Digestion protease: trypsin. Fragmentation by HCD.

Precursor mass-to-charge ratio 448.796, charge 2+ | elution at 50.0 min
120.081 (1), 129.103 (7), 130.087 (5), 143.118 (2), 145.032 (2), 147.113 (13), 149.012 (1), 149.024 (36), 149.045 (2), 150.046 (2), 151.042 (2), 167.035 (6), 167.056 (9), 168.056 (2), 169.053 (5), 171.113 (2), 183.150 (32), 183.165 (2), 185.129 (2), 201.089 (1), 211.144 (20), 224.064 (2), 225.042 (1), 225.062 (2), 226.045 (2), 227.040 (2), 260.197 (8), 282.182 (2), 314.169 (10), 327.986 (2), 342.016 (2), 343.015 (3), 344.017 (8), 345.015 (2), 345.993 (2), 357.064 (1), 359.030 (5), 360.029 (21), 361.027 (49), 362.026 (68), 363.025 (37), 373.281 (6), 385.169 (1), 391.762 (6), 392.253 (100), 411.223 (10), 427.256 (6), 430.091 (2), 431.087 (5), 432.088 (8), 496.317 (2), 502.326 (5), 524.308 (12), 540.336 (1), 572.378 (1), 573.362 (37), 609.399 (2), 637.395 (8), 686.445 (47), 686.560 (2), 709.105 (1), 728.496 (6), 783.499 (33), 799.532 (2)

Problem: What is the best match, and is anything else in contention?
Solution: LPLAQ[Deamidated]ILK, probability 99%

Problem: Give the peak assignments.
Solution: y1 = 147.113, y2 = 260.197, y3 = 373.281, y4 = 502.326, y5 = 573.362, y6 = 686.445, y7 = 783.499, y7^2+ = 392.253, b2 = 211.144, b5 = 524.308, b6 = 637.395, y1-H2O = 129.103, y1-NH3 = 130.087, a2 = 183.150, a5 = 496.317, a6 = 609.399, internal LA = 185.129, internal AQ[Deamidated] = 201.089, internal PLA = 282.182, internal LAQ[Deamidated] = 314.169, internal PLAQ[Deamidated] = 411.223, internal LAQ[Deamidated]I = 427.256